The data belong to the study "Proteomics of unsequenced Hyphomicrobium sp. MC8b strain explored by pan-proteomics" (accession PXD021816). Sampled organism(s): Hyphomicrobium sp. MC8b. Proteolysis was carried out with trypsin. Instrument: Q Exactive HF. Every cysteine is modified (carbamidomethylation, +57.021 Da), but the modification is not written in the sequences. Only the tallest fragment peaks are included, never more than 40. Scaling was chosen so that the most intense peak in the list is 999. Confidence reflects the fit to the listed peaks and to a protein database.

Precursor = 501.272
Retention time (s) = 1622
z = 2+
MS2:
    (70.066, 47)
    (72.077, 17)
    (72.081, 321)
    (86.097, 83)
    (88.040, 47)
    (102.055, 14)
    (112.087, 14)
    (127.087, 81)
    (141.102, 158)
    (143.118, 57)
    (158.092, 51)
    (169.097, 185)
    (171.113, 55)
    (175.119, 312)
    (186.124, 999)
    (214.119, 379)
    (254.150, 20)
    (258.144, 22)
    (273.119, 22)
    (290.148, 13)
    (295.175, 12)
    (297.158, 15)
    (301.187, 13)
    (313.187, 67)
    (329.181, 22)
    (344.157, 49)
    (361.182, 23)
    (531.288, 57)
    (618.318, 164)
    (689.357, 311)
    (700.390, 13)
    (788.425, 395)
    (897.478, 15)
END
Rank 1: NVVASGIADR
Confidence: very high, 99%
Runners-up: none found
PTMs: none; Chemical formula: C41H72N14O15; Monoisotopic mass: 1000.5302 Da; Matched intensity: 86%; Bond coverage: 7 of 9; Neutral mass: 1000.529 Da
Matched peaks: imm. V = 72.081 | imm. L/I = 86.097 | imm. D = 88.040 | imm. R-NH3 = 112.087 | VA-CO internal = 143.118 | y1-NH3+ = 158.092 | VA internal = 171.113 | y1+ = 175.119 | a2+ = 186.124 | b2+ = 214.119 | VAS internal = 258.144 | y2-NH3+ = 273.119 | y2+ = 290.148 | b3-H2O+ = 295.175 | b3+ = 313.187 | ASGI internal = 329.181 | y3-NH3+ = 344.157 | y3+ = 361.182 | y5+ = 531.288 | y6+ = 618.318 | y7+ = 689.357 | y8+ = 788.425